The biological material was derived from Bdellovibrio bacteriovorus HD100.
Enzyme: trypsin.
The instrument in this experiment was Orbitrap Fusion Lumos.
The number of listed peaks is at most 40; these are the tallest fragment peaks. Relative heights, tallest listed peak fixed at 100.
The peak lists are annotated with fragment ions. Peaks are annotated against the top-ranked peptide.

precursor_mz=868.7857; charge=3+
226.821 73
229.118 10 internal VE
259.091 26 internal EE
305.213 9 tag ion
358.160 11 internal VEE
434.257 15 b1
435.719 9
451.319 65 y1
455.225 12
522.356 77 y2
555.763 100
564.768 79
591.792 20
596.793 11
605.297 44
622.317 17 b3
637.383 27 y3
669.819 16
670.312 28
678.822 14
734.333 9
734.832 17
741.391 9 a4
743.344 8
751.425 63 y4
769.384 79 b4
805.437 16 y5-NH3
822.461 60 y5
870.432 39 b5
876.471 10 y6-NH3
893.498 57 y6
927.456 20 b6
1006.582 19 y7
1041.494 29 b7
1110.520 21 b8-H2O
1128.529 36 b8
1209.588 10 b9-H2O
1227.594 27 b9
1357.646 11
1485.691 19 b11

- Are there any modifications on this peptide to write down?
  Yes, it has a TMTpro tag on the N-terminus and a TMTpro tag on K19.

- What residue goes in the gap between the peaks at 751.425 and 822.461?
  Observed 71.036, residue mass 71.037, matched to alanine (A).

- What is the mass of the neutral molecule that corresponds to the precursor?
  The value is 2603.335 Da, the product of (m/z − 1.00728) and 3.

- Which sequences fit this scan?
  (+304.21)-EMGFTGNSVEELIAANDAK(+304.21) [almost certain, 99%]

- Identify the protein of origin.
  Glucokinase (glk, Q6MNM4), residues 214 to 232.

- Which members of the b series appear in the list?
  b1, b3, b4, b5, b6, b7, b8, b9 and b11.

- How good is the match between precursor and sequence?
  The computed m/z is 868.7872; the error is therefore -1.7 ppm.